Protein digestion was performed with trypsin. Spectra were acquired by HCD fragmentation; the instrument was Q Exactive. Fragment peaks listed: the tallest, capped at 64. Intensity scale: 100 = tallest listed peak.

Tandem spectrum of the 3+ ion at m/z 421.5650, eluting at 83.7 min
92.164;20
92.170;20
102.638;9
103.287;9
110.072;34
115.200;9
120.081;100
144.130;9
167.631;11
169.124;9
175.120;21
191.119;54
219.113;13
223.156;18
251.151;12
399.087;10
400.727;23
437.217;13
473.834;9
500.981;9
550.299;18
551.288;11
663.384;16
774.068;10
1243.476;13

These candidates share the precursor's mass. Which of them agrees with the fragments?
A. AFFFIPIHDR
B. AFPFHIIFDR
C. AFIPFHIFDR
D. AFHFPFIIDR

The answer is B, AFPFHIIFDR. The b and y ions that match come to 2 for A, 6 for B, 4 for C and 3 for D.

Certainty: 0.99
Annotation: immonium H = 110.072 | immonium F = 120.081 | y1 = 175.120 | a2 = 191.119 | b2 = 219.113 | internal HI-CO = 223.156 | internal HI = 251.151 | y6++ = 400.727 | y3 = 437.217 | y4 = 550.299 | y5 = 663.384